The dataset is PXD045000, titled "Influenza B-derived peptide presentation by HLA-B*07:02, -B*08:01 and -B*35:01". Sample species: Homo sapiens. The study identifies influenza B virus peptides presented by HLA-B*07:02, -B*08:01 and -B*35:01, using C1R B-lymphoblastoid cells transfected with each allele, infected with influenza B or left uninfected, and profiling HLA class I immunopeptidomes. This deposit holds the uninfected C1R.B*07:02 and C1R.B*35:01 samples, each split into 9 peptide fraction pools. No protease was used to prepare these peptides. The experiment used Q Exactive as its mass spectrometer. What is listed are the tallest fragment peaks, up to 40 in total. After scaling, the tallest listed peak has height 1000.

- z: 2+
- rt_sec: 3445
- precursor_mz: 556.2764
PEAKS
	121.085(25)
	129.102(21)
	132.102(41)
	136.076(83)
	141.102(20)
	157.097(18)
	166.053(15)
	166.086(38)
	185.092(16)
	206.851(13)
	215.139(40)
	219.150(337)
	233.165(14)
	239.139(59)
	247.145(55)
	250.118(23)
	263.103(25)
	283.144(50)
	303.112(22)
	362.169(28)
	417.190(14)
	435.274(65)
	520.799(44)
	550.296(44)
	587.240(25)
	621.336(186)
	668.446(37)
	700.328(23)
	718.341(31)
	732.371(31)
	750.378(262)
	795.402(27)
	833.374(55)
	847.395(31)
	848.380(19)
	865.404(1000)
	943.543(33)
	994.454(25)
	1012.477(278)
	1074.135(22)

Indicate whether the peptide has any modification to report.
No, none.

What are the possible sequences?
VFDEADRLF
Estimated confidence: secure, 99%
Next best: none found

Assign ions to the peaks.
ion	m/z
y7	865.404
a2	219.150
y8	1012.477
y6	750.378
y5	621.336
y3	435.274
b7	833.374
b2	247.145
y4	550.296
y1	166.086
y7-H2O	847.395
y6-H2O	732.371
b3	362.169
int(FD)	263.103
y8-H2O	994.454
y7-NH3	848.380
b7(2+)	417.190

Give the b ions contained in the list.
b2, b3 and b7.

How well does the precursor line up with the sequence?
From the calculated m/z, 556.2746, an error of +3.3 ppm follows.

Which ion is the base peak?
m/z 865.404 is y7: the last 7 residues (DEADRLF), charge 1+.

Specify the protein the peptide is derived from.
ATP-dependent RNA helicase DDX54 (DDX54, Q8TDD1), residues 245 to 253.